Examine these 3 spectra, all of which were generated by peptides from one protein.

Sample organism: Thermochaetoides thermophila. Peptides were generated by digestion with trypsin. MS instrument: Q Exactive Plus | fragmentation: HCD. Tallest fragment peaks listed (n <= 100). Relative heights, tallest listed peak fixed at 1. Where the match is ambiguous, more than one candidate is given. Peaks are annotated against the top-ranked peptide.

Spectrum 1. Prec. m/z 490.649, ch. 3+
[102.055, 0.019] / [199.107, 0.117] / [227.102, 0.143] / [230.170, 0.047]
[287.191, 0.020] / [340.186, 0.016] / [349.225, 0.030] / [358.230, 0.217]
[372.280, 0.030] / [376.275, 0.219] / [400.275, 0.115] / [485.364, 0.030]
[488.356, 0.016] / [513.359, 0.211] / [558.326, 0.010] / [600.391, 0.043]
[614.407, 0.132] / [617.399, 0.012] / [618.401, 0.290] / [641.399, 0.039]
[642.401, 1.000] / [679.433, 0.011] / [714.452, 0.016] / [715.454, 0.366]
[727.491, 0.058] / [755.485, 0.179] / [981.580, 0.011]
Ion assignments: {"y1 +K[+229.1629]": 376.275, "y3 +EL": 618.401, "y4 +P": 715.454, "y4^2": 358.230, "b1 +[+229.1629]-G": 287.191, "b2 +L": 400.275, "b3 +L": 513.359, "b4 +E": 642.401, "b5 +I": 755.485, "b7 +PE": 981.580, "y3-H2O": 600.391, "y4-H2O^2": 349.225, "a2": 372.280, "a3": 485.364, "a4": 614.407, "a5": 727.491, "internal PE-CO": 199.107, "internal PE": 227.102, "internal EIP": 340.186, "immonium E": 102.055, "intact tag": 230.170}
Interpretation: [+229.1629]-GLLEIPELK[+229.1629] (confidence 99%)

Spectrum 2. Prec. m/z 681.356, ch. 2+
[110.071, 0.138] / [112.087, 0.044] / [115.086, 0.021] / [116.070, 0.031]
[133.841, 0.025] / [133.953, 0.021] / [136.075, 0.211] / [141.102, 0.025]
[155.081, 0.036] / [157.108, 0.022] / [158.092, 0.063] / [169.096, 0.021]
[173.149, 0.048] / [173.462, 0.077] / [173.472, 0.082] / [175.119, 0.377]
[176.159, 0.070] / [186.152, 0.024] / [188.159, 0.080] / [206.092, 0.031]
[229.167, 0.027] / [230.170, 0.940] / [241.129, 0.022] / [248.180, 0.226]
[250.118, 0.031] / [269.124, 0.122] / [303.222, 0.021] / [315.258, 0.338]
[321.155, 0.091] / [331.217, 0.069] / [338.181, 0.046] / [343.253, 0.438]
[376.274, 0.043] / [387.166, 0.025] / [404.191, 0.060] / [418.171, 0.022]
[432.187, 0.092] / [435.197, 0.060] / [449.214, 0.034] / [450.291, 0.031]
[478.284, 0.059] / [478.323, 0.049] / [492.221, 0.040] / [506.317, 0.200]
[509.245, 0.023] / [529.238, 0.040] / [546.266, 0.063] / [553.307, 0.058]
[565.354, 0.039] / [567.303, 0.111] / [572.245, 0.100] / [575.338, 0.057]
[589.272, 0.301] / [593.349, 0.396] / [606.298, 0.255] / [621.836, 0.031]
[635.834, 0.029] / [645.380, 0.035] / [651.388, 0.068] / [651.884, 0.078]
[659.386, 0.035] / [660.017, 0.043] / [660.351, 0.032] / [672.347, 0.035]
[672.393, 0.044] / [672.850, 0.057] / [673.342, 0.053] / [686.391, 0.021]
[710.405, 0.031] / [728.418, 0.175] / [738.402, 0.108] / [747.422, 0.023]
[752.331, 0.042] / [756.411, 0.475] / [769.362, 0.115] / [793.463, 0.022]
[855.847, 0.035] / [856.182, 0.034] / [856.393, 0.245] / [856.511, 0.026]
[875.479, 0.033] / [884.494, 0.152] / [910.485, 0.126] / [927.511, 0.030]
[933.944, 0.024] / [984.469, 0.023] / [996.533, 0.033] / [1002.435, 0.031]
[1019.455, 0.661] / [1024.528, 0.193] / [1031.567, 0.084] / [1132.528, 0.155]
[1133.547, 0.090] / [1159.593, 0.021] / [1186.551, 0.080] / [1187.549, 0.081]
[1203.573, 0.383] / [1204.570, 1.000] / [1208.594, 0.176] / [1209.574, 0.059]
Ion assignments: {"y1 +R": 175.119, "y2 +Y": 338.181, "y4 +GN": 509.245, "y5 +P": 606.298, "y6 +Y": 769.362, "y7 +S": 856.393, "y8 +Y": 1019.455, "b1 +[+229.1629]-I": 343.253, "b2 +Y": 506.317, "b3 +S": 593.349, "b4 +Y": 756.411, "b6 +PG": 910.485, "b7 +N": 1024.528, "y1-H2O": 157.108, "y1-NH3": 158.092, "y2-NH3": 321.155, "y3-NH3": 435.197, "y4-NH3": 492.221, "y5-NH3": 589.272, "y6-NH3": 752.331, "y8-NH3": 1002.435, "b3-H2O": 575.338, "b4-H2O": 738.402, "a1": 315.258, "a2": 478.323, "a3": 565.354, "a4": 728.418, "a7": 996.533, "precursor-H2O^2": 672.347, "internal PG": 155.081, "internal PGN": 269.124, "internal YPGN": 432.187, "immonium R-NH3": 112.087, "immonium Y": 136.075, "intact tag": 230.170, "precursor-H2O^2 M+1": 672.850}
Interpretation: [+229.1629]-IYSYPGNYR (confidence 99%)
Probable second peptide in the scan: [+229.1629]-TFPTAAGVGVGR (2+, m/z 681.40): b2 478.284, y8 686.391, b5 747.422, b7 875.479, y10 884.494, b9 1031.567

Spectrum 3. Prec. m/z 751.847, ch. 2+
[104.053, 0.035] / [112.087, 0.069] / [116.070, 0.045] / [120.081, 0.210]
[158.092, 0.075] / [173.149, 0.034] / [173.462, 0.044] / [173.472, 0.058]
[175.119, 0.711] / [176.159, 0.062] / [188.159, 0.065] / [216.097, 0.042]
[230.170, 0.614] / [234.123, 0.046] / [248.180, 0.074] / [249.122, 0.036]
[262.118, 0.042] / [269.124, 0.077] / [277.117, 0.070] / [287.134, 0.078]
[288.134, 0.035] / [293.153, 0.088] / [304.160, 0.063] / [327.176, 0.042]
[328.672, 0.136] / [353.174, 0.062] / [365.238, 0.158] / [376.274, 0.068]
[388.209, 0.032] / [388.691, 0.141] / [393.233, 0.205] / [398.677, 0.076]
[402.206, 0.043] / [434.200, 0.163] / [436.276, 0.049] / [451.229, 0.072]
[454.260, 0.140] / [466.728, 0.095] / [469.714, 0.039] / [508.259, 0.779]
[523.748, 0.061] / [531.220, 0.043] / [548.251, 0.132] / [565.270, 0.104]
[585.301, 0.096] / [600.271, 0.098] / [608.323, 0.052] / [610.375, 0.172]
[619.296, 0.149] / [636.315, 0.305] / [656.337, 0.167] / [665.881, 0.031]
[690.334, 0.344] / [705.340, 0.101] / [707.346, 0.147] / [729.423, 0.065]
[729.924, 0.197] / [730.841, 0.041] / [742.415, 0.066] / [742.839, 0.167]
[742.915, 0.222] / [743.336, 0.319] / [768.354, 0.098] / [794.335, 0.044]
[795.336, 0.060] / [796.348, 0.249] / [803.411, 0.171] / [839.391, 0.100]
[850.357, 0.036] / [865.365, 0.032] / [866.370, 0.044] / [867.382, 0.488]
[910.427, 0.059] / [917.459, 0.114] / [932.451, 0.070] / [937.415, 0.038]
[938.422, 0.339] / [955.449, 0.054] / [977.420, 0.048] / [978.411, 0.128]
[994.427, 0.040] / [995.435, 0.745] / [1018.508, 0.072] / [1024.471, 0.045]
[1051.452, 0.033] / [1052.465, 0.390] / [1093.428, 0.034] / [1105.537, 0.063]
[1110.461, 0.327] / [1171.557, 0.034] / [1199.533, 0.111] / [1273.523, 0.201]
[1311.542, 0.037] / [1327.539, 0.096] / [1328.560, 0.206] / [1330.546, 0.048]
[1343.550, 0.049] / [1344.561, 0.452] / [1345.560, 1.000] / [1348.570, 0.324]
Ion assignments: {"y1 +R": 175.119, "y2 +E": 304.160, "y3 +F": 451.229, "y4 +N": 565.270, "y6 +AA": 707.346, "y8 +QC[+57.0215]": 995.435, "y9 +D": 1110.461, "b1 +[+229.1629]-Y": 393.233, "b2 +D": 508.259, "b3 +Q": 636.315, "b4 +C[+57.0215]": 796.348, "b5 +A": 867.382, "b6 +A": 938.422, "b7 +N": 1052.465, "b8 +F": 1199.533, "y1-NH3": 158.092, "y2-NH3": 287.134, "y4-NH3": 548.251, "y8-H2O": 977.420, "y8-NH3": 978.411, "y9-NH3": 1093.428, "b3-NH3": 619.296, "b5-NH3": 850.357, "b9-NH3": 1311.542, "a1": 365.238, "a3": 608.323, "a4": 768.354, "a5": 839.391, "a6": 910.427, "a7": 1024.471, "precursor-H2O^2": 742.839, "precursor-NH3^2": 743.336, "internal NF-CO": 234.123, "internal FE-CO": 249.122, "internal NF": 262.118, "internal FE": 277.117, "immonium R-NH3": 112.087, "immonium F": 120.081, "intact tag": 230.170}
Interpretation: [+229.1629]-YDQC[+57.0215]AANFER (confidence 99%)

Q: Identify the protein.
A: Glutathione S-transferase-like protein (CTHT_0020140, G0S391, Chaetomium thermophilum).

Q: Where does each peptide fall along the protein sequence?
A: IYSYPGNYR (7-15), YDQCAANFER (133-142), GLLEIPELK (199-207).

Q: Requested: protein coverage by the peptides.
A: The peptides cover 28 of the 222 residues, i.e. 13%.